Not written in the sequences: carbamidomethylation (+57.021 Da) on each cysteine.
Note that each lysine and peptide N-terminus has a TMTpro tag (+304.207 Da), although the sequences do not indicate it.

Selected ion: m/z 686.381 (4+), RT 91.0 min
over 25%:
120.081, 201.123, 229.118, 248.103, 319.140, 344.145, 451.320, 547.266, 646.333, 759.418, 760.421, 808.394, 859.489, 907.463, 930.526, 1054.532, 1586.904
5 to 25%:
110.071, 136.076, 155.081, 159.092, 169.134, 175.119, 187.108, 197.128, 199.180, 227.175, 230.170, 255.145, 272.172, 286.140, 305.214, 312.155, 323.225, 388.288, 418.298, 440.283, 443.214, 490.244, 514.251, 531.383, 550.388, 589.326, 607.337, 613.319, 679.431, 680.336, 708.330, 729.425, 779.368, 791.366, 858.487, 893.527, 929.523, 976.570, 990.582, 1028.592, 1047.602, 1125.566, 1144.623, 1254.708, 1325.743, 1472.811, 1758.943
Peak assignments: Imm-F 120.081, y1 175.119, b4 607.337, y14 1472.811, cleaved tag 305.214, y13 1325.743, y9-NH3 976.570, y12 1254.708, b4-H2O 589.326
Suggested sequence: GGSTPPALGDLFAGGFPVLRPAGQR (60%)

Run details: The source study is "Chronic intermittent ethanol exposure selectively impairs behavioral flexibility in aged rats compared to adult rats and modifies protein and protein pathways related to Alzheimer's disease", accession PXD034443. The analysed material came from Rattus norvegicus. Recorded for this sample: material: hippocampus; time: young adult (8 weeks old at start); tmt mix: ethanol gavage and water gavage rats; fraction: 20. The sample was digested using trypsin. Data acquired on Q Exactive HF.